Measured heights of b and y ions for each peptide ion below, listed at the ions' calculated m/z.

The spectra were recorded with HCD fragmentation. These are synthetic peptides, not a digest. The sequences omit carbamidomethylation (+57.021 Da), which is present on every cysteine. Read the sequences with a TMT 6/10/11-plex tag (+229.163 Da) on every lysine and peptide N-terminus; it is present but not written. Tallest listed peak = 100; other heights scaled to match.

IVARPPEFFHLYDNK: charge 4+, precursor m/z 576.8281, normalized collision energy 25
[335.234,10] b4²⁺
[343.254,2] b1
[376.276,15] y1
[384.708,9] y4²⁺
[441.250,13] y5²⁺
[475.273,65] b10³⁺
[490.319,30] y2
[496.808,4] b7²⁺
[509.780,1] y6²⁺
[512.968,49] b11³⁺
[545.951,2] y11³⁺
[567.322,28] b12³⁺
[570.342,7] b8²⁺
[605.346,68] y3
[605.665,43] b13³⁺
[643.877,39] b9²⁺
[656.848,2] y8²⁺
[712.406,100] b10²⁺
[768.409,69] y4
[768.948,19] b11²⁺
[818.422,10] y11²⁺
[850.480,1] b12²⁺
[881.493,7] y5

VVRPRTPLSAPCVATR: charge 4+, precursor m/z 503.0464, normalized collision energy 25
[352.181,100] y6²⁺
[436.277,60] b10³⁺
[446.272,20] y4
[521.971,20] b12³⁺
[606.303,20] y5
[653.911,80] b10²⁺
[703.356,40] y6

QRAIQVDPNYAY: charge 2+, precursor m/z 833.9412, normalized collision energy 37
[182.081,4] y1
[253.118,2] y2
[358.229,2] b1
[463.293,4] b6²⁺
[514.330,2] b2
[520.806,100] b7²⁺
[569.333,8] b8²⁺
[585.367,2] b3
[626.354,30] b9²⁺
[698.451,3] b4
[707.886,5] b10²⁺
[743.404,2] b11²⁺
[826.510,7] b5
[925.578,4] b6
[1040.605,34] b7
[1251.701,9] b9

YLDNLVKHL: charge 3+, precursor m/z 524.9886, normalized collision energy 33
[269.161,65] y2
[313.713,19] y3²⁺
[363.247,16] y4²⁺
[393.234,8] b1
[419.789,5] y5²⁺
[476.811,24] y6²⁺
[506.318,8] b2
[621.345,32] b3
[626.419,43] y3
[652.903,100] b7²⁺
[721.432,3] b8²⁺
[725.487,11] y4
[735.387,41] b4
[848.472,22] b5
[947.540,5] b6

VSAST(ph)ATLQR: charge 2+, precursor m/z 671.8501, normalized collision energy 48
[175.119,100] y1
[303.178,15] y2
[329.239,35] b1
[416.271,49] b2
[487.308,36] b3
[517.309,7] y4
[574.340,11] b4
[588.346,7] y5

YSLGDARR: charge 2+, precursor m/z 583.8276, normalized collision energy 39
[175.119,100] y1
[331.220,2] y2
[393.234,14] b1
[402.257,22] y3
[480.266,9] b2
[496.772,24] b7²⁺
[593.350,6] b3
[650.371,5] b4
[765.398,52] b5
[774.422,2] y7
[836.435,7] b6
[992.536,18] b7